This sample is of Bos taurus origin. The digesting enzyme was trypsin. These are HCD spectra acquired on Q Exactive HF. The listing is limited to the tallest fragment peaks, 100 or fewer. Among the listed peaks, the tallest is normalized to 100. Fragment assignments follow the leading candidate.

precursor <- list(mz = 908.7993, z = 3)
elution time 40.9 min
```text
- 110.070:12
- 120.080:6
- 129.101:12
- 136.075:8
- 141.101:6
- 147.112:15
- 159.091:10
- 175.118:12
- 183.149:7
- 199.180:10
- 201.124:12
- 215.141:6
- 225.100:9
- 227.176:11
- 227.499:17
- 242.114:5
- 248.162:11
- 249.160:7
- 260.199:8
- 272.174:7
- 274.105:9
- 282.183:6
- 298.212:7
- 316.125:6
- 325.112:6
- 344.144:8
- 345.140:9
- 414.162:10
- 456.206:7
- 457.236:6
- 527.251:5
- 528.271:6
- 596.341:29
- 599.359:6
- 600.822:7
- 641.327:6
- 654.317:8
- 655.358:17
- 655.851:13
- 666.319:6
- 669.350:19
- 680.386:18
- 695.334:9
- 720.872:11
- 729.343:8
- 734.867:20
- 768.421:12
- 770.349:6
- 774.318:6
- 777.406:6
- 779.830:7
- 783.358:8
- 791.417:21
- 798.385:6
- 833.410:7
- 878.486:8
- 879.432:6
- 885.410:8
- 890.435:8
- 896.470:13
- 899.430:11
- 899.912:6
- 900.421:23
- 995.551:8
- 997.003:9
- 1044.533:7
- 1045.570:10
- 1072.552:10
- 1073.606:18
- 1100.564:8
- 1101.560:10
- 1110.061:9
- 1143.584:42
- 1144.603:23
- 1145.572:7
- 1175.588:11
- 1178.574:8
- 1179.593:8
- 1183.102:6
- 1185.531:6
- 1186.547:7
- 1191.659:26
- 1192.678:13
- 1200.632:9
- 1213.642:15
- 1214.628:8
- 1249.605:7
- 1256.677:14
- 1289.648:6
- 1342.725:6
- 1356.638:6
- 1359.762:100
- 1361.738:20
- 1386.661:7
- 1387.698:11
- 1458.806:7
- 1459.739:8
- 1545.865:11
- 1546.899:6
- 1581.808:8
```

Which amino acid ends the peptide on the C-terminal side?
Lysine, written K.

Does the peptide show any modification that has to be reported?
Modified: yes (carbamidomethylation on C6).

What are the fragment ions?
147.112: y1
248.162: y2
1143.584: y10
1256.677: y11
1387.698: y12
1110.061: y19++
1178.574: y20++
1249.605: y22++
833.410: y22+++
227.176: b2
298.212: b3
878.486: b8
1072.552: b10
1200.632: b11
600.822: b11++
669.350: b12++
734.867: b13++
1581.808: b14
791.417: b14++
997.003: b18++
1289.648: b23++
129.101: y1-H2O
1044.533: b19-H2O++
199.180: a2
110.070: H immonium

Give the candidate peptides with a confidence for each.
LLAAHC(cam)IVGHQHMIPENALEEITK
Chance of being right: 99%